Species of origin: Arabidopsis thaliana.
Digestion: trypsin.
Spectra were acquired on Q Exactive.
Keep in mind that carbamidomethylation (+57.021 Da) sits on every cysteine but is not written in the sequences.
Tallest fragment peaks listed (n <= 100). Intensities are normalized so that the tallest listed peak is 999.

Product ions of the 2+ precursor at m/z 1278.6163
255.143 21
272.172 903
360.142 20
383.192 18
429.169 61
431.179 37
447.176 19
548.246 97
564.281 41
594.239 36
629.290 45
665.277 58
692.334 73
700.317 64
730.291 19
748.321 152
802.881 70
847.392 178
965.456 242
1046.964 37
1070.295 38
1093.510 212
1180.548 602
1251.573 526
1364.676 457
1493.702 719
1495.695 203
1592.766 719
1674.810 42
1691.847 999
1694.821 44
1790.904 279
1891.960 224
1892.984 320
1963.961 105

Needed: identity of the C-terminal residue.
R, that is, arginine.

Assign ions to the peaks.
* 272.17 = y_2 +PR
* 564.28 = y_4 +YE
* 692.33 = y_5 +Q
* 965.46 = y_7 +CL
* 1093.51 = y_8 +Q
* 1180.55 = y_9 +S
* 1251.57 = y_10 +A
* 1364.68 = y_11 +L
* 1493.70 = y_12 +E
* 1592.77 = y_13 +V
* 1691.85 = y_14 +V
* 1790.90 = y_15 +V
* 1891.96 = y_16 +T
* 594.24 = b_5
* 665.28 = b_6 +A
* 255.14 = y_2-NH3
* 1674.81 = y_14-NH3
* 748.32 = b_7-H2O
* 847.39 = b_8-H2O
* 360.14 = internal-TEE
* 431.18 = internal-TEEA
* 447.18 = internal-STEE

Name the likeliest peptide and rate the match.
FSTEEATVVVELASQCLQYEPR - secure

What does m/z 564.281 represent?
The m/z 564.281 peak is y_4, meaning the last 4 residues (YEPR), charge 1+.

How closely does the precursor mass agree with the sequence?
Theoretical m/z 1278.6180; mass error -1.3 ppm.

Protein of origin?
Serine/threonine-protein kinase BSK1 (BSK1, Q944A7), residues 294 to 315; number of other genes with the same peptide: 2.